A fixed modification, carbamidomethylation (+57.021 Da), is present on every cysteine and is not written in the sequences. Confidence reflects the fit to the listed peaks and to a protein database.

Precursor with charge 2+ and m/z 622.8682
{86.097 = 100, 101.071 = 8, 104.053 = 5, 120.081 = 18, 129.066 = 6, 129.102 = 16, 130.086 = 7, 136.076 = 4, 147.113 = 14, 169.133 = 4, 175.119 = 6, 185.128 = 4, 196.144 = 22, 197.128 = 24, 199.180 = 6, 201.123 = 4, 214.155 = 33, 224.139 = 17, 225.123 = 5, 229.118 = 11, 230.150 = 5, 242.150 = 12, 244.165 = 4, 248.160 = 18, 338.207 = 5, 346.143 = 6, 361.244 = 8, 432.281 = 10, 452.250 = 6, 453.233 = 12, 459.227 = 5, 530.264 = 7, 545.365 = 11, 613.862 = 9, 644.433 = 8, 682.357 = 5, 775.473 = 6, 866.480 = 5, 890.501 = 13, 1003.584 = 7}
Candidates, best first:
#1 QLIDMVLALTK (99%)
Mods: none
Precursor error: +0.7 ppm
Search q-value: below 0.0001
Protein match: Flagellar assembly protein FliH (fliH, B6EJD6)
Residues: 150-160
Precursor neutral mass: 1243.722 Da
Residues the ladder does not order: Q1-L2
Fragment matches:
y1 +K 147.113
y2 +T 248.160
y3 +L 361.244
y4 +A 432.281
y5 +L 545.365
y6 +V 644.433
y7 +M 775.473
y8 +D 890.501
y9 +I 1003.584
b2 +QL 242.150
y1-H2O 129.102
y1-NH3 130.086
y2-H2O 230.150
b2-H2O 224.139
b2-NH3 225.123
b3-NH3 338.207
b4-H2O 452.250
b4-NH3 453.233
b6-H2O 682.357
b8-H2O 866.480
a1 101.071
a2 214.155
prec-H2O++ 613.862
internal LA 185.128
internal ID-CO 201.123
internal ID 229.118
internal DMV 346.143
internal IDMV 459.227
imm L/I 86.097
imm M 104.053

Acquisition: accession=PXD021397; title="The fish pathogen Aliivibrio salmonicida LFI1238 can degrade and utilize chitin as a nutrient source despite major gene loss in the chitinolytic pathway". Origin (species): Aliivibrio salmonicida LFI1238. The study tests whether the fish pathogen Aliivibrio salmonicida LFI1238 can degrade and use chitin despite gene decay in its chitinolytic pathway. Proteomics was done on cultures grown on beta-chitin as the sole carbon source, split into supernatant, cell pellet and substrate-bound fractions, to detect the chitinase and lytic polysaccharide monooxygenases. Recorded for this sample: strain: LFI1238; medium: minimal medium with 1% beta-chitin as sole carbon source; time: mid-exponential phase. Digest: trypsin. Tandem mass spectra were obtained on Q Exactive by means of HCD fragmentation.